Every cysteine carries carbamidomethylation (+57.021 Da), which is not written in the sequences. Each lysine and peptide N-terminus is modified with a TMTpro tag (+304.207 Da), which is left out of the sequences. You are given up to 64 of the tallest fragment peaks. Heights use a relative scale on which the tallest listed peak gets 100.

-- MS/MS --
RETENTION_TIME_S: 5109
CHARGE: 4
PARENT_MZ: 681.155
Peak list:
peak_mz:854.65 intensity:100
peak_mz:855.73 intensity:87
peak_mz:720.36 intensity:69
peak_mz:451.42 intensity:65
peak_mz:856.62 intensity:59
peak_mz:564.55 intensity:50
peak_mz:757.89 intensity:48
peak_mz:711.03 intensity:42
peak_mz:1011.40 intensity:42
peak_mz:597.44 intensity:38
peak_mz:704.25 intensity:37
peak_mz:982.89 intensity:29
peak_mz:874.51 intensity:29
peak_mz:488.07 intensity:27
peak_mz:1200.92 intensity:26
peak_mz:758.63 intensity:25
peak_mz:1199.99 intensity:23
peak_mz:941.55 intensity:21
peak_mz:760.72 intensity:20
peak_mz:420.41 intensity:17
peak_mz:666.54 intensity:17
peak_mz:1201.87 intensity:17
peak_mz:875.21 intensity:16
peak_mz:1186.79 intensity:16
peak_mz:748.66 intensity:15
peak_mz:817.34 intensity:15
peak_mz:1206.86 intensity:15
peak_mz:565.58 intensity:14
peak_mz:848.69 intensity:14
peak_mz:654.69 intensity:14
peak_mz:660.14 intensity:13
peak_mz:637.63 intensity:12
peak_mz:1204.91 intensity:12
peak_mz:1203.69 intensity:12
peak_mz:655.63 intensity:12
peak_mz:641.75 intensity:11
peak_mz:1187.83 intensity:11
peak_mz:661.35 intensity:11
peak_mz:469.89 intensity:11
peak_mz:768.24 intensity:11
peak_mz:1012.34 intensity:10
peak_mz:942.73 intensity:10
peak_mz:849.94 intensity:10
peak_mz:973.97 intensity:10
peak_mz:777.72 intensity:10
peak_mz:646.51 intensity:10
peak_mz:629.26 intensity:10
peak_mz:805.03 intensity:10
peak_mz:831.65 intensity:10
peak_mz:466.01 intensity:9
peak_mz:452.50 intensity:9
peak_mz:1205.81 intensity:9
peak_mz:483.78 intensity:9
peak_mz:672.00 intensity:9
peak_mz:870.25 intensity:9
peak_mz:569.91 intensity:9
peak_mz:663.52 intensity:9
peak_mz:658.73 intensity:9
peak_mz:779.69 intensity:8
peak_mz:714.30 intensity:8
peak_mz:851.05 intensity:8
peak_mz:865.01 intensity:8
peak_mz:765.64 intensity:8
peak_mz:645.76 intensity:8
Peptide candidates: {"DLKLDNVLLDSEGHIK": "firm, 99%"}
Elemental formula: C103[13C]21H208N24[15N]6O36; Calculated monoisotopic mass: 2720.5894 Da; Explained intensity: 39%; Cleavages seen: 11 of 15; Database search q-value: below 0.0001; Protein match: Protein kinase C iota type (PRKCI, P41743); Position in protein: 378-393; Order taken from the database: L2-D5, S11-E12
Marked peaks:
| m/z | ion |
|---|---|
| 420.41 | b1 |
| 451.42 | y1 |
| 452.50 | y1 isotope |
| 488.07 | y6++ |
| 564.55 | y2 |
| 565.58 | y2 isotope |
| 597.44 | b5++ |
| 654.69 | b6++ |
| 658.73 | y9++ |
| 704.25 | b7++ |
| 720.36 | b14+++ |
| 757.89 | b15+++ |
| 758.63 | y4 |
| 760.72 | b8++ |
| 817.34 | b9++ |
| 982.89 | b12++ |
| 1011.40 | b13++ |

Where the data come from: Sample organism: Homo sapiens. Experimental condition: strain: Ramos; material: cells. Proteolysis: trypsin. The peptide ions were fragmented by CID. MS2 resolution: low (0.5 m/z tolerance).